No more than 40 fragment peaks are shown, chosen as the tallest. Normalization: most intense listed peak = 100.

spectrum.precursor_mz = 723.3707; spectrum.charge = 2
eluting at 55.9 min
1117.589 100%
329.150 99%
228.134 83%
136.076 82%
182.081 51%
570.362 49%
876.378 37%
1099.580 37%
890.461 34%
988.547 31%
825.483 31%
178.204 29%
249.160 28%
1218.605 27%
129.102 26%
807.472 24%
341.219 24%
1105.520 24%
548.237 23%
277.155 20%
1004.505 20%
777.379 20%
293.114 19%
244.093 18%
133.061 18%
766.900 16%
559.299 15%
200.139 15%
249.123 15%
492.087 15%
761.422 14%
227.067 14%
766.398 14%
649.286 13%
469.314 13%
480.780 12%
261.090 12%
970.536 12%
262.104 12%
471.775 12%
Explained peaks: 182.081 y1 +Y, 329.150 y2 +F, 876.378 y7, 1105.520 y9 +KT, 1218.605 y10 +L, 228.134 b2 +IN, 341.219 b3 +L, 469.314 b4 +K, 570.362 b5 +T, 825.483 b8 +PGT, 988.547 b9 +Y, 1117.589 b10 +E, 559.299 b10++, 807.472 b8-H2O, 970.536 b9-H2O, 1099.580 b10-H2O, 200.139 a2, 293.114 YE internal, 548.237 PGTYE internal, 136.076 imm Y
Ranking:
1. INLKTPGTYEFY - 0.99
Matched intensity: 69%
Backbone bonds with an ion: 8 of 11
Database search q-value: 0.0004
Source protein: Plastocyanin (LOC112274486, A9RT82)
Residues: 140-151
Species: Physcomitrium patens
Precursor neutral mass: 1444.727 Da

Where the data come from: Material from Physcomitrium patens was analysed. Sample details: material: gametophore; extract: endogenous peptides. Measurement was carried out with no protease digestion. These are HCD spectra acquired on Q Exactive HF.